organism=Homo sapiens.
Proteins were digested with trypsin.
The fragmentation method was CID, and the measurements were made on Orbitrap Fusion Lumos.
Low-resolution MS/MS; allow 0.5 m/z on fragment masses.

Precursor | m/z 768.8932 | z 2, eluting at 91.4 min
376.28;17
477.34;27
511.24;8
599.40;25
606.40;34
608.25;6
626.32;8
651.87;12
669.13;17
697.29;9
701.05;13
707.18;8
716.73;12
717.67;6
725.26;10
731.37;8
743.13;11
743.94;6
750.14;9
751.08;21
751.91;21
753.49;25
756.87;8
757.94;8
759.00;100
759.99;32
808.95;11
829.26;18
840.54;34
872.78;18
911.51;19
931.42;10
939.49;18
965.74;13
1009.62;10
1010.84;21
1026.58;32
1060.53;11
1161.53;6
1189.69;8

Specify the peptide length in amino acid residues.
Residues: 11.

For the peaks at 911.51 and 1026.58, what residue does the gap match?
It works out to 115.07, which fits aspartate (D) (residue mass 115.03).

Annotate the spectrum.
840.54 = y5, 606.40 = y3, 1026.58 = y7, 477.34 = y2, 753.49 = y4, 911.51 = y6, 376.28 = y1, 651.87 = y9++, 1060.53 = b9, 931.42 = b8, 1009.62 = y7-NH3, 697.29 = b6, 1189.69 = y8, 626.32 = b5, 511.24 = b4, 1161.53 = b10, 608.25 = b5-H2O

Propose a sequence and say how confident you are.
YALYDASFETK[TMT6plex] (prob. 99%)

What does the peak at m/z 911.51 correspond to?
m/z 911.51 is identified as y6, representing the last 6 residues (ASFETK), charge 1+.

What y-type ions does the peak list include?
y1, y2, y3, y4, y5, y6, y7, y8 and y9.

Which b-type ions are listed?
b4, b5, b6, b8, b9 and b10.

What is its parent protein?
Destrin (DSTN, P60981), residues 82 to 92.